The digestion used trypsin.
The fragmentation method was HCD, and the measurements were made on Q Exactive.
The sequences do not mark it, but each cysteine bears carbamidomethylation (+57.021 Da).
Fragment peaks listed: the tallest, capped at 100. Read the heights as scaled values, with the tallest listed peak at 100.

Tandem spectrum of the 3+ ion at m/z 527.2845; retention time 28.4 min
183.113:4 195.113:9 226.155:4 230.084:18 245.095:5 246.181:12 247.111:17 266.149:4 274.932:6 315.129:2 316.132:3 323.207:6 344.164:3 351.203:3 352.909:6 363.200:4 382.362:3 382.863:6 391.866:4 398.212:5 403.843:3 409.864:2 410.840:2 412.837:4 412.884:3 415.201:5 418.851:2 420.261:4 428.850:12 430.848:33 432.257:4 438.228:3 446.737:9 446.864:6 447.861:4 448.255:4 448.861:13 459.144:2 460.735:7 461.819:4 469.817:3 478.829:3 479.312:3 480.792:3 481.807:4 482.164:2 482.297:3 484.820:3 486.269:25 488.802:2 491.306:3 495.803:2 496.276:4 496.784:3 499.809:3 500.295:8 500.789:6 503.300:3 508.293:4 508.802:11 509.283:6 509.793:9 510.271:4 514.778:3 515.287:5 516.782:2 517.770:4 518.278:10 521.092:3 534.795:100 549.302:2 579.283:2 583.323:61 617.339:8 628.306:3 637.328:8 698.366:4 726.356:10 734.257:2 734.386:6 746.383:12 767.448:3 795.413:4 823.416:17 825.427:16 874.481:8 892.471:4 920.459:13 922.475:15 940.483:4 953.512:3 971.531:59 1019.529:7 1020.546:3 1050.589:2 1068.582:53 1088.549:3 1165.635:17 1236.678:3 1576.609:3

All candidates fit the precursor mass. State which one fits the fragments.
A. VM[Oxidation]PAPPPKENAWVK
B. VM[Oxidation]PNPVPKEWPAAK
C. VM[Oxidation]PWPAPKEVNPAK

Final answer: A, VM[Oxidation]PAPPPKENAWVK. Ion types: b and y; matched: 16 for A, 3 for B and 4 for C.

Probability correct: 99%
Assigned peaks: 183.113 is b2-CH4SO | 195.113 is int. PP | 226.155 is int. PK | 245.095 is int. M[Oxidation]P | 246.181 is y2 | 247.111 is b2 | 266.149 is int. PAP | 315.129 is int. ENA | 316.132 is int. M[Oxidation]PA | 323.207 is int. PPK | 344.164 is b3 | 351.203 is b4-CH4SO | 363.200 is int. PAPP | 415.201 is b4 | 420.261 is int. PPPK | 432.257 is y3 | 448.255 is b5-CH4SO | 486.269 is y8^2+ | 503.300 is y4 | 534.795 is y9^2+ | 549.302 is int. PPPKE | 583.323 is y10^2+ | 617.339 is y5 | 637.328 is int. PPKENA | 726.356 is int. PKENAW | 746.383 is y6 | 874.481 is y7 | 953.512 is y8-H2O | 971.531 is y8 | 1068.582 is y9 | 1165.635 is y10 | 1236.678 is y11